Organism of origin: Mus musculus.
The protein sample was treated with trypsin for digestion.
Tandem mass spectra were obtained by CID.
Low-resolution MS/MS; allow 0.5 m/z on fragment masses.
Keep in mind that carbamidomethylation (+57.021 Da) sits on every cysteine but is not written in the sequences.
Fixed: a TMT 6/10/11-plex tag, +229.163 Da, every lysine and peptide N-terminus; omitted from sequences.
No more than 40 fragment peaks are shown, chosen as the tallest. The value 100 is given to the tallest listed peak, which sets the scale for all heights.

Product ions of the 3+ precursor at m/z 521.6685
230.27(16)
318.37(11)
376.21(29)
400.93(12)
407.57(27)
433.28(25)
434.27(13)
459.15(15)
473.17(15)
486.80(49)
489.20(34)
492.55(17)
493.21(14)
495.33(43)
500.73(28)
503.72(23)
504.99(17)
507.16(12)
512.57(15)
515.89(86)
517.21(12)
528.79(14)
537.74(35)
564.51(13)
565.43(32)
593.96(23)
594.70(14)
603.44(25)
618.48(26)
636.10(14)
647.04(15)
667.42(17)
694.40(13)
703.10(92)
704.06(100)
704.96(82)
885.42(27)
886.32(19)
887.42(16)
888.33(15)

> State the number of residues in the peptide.
Peptide length = 7 residues.

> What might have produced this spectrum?
KINMELK
Estimated probability: 90%

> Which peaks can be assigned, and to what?
y1+ 376.21; y3+ 618.48; b4++ 473.17; b5++ 537.74; b6++ 594.70; b5-H2O++ 528.79; y2+ or y6++ 489.20; prec-H2O+++ 515.89

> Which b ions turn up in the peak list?
b4, b5 and b6.

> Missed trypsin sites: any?
1, C-terminal to K1.

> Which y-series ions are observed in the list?
y1 and y3.